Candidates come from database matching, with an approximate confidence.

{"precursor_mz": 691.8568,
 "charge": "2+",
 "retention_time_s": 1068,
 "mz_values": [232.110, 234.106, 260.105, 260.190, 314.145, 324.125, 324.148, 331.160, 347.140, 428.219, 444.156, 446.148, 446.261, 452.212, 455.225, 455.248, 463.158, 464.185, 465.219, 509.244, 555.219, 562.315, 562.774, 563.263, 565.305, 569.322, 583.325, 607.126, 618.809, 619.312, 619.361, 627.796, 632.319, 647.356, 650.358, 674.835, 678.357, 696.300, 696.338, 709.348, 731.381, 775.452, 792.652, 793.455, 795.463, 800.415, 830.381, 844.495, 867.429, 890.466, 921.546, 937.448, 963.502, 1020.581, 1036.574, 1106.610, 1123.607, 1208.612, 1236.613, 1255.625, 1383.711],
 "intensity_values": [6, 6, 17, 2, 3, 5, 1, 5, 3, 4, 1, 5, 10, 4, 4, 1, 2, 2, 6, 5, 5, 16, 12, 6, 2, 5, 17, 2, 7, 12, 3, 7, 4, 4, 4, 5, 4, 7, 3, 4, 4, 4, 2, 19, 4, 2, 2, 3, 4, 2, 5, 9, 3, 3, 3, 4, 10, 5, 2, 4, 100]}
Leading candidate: C(+57.02)VSDKPLHGEIK (0.99)
Modifications: carbamidomethylation on C1; Calculated monoisotopic mass: 1381.7024 Da; Precursor mass error: -2.4 ppm; Share of listed intensity explained: 34%; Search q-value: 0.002; Protein match: AMP nucleosidase (amn, A0A0H3C461); Species: Caulobacter vibrioides; Precursor neutral mass: 1381.699 Da; Cleavage: one end was not made by the enzyme
Annotation:
  232.110 a2
  260.105 b2
  331.160 internal SDK
  347.140 b3
  444.156 b4-H2O
  446.261 y4
  562.315 y10 2+
  565.305 y5-H2O
  583.325 y5
  618.809 b11 2+
  775.452 y7-H2O
  793.455 y7
  921.546 y8
  937.448 b8
  1036.574 y9
  1123.607 y10
  1208.612 a11
  1236.613 b11

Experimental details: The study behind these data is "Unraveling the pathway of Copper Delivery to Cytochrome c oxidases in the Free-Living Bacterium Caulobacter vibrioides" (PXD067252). Sample origin: Caulobacter vibrioides NA1000. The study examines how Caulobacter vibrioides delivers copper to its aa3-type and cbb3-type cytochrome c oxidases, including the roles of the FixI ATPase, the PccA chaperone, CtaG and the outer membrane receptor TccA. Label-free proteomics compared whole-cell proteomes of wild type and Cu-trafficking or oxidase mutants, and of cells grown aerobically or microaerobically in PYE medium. The peptides result from digestion with trypsin. Spectra from timsTOF Pro.